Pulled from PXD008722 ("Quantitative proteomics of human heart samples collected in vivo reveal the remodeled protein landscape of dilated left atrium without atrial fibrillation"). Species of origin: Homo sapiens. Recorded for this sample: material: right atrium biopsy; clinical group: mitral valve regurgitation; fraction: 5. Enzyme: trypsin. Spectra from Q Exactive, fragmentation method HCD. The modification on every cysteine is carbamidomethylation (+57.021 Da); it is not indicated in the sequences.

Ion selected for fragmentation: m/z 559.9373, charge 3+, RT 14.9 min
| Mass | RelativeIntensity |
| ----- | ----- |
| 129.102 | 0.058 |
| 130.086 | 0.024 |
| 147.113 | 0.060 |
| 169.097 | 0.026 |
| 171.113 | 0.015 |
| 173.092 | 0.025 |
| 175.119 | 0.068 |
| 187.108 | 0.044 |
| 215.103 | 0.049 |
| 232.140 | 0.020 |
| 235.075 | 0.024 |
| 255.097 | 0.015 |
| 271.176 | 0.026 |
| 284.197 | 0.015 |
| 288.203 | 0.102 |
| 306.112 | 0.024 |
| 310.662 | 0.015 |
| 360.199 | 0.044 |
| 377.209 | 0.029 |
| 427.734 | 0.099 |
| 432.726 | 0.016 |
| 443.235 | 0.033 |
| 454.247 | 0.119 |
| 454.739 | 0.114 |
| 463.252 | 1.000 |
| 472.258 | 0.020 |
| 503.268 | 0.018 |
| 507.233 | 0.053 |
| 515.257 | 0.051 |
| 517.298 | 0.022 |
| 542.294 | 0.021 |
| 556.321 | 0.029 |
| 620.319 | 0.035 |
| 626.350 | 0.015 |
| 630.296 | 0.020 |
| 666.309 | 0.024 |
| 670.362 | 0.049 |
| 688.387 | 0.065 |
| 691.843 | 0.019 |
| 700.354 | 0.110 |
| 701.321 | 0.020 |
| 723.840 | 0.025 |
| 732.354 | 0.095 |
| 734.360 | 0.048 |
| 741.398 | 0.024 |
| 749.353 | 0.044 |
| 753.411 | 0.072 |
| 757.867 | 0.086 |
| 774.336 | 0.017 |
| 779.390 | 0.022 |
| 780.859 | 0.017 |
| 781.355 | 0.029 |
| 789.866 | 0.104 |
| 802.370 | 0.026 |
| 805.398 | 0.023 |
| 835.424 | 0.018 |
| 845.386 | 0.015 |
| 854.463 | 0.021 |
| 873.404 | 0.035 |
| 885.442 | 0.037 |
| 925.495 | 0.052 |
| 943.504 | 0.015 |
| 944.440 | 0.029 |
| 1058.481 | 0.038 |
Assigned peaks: 175.119: y_1, 187.108: a_2, 215.103: b_2, 310.662: y_5^2+, 360.199: y_3, 443.235: y_4-CH4SO, 507.233: y_4, 556.321: y_5-CH4SO, 620.319: y_5, 670.362: y_6-CH4SO, 700.354: y_13-CH4SO^2+, 723.840: y_13-NH3^2+, 732.354: y_13^2+, 734.360: y_6, 741.398: y_7-CH4SO, 757.867: y_14-CH4SO^2+, 780.859: y_14-H2O^2+, 781.355: y_14-NH3^2+, 789.866: y_14^2+, 802.370: b_7, 805.398: y_7, 873.404: b_8, 944.440: b_9, 1058.481: b_10
Proposed peptides:
1. VDSTRDQAANLM(ox)ANR [confident]
Calculated mass: 1676.7900 Da | Precursor error: +0.0 ppm | Intensity explained: 31% | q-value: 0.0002 | From protein: Dystrophin (DMD, P11532) | Species: Homo sapiens | Precursor neutral mass: 1676.790 Da | Residues the ladder does not order: S3-Q7, A13-N14